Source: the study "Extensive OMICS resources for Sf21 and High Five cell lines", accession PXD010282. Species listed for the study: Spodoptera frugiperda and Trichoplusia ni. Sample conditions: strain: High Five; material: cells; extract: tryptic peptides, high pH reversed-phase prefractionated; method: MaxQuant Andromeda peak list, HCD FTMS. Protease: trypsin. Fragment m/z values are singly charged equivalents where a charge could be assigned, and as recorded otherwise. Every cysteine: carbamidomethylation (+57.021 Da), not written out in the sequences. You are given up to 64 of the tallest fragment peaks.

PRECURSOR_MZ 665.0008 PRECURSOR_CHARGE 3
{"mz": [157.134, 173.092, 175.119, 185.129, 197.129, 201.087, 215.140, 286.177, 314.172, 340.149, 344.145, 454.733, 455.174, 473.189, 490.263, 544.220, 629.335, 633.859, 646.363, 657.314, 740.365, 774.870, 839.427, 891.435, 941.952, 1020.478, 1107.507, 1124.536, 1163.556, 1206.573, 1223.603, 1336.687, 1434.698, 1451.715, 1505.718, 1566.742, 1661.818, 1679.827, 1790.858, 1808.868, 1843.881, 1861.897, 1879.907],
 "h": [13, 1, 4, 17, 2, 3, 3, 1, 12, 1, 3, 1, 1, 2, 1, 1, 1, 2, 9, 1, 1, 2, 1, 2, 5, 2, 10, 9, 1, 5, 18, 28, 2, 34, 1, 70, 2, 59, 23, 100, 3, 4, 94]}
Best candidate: LAEIDDIVSEFDRVSER
Probability: 50%
Next best: IAEIDDIVSEFDRVSER [50%]
Mass alone cannot separate the I and L versions.
What each peak is for the leading candidate:
  175.119 y1 +R
  490.263 y4 +VSE
  646.363 y5 +R
  454.733 y7++ +FD
  1124.536 y9 +SE
  1223.603 y10 +V
  1336.687 y11 +I
  1451.715 y12 +D
  1566.742 y13 +D
  1679.827 y14 +I
  1808.868 y15 +E
  1879.907 y16 +A
  185.129 b2 +LA
  314.172 b3 +E
  657.314 b6 +IDD
  629.335 y5-NH3
  891.435 y7-NH3
  1020.478 y8-NH3
  1107.507 y9-NH3
  1206.573 y10-NH3
  1434.698 y12-NH3
  774.870 y13-H2O++
  1661.818 y14-H2O
  1790.858 y15-H2O
  1861.897 y16-H2O
  157.134 a2
  286.177 a3
  173.092 internal AE-CO
  201.087 internal AE
  344.145 internal IDD
  473.189 internal EIDD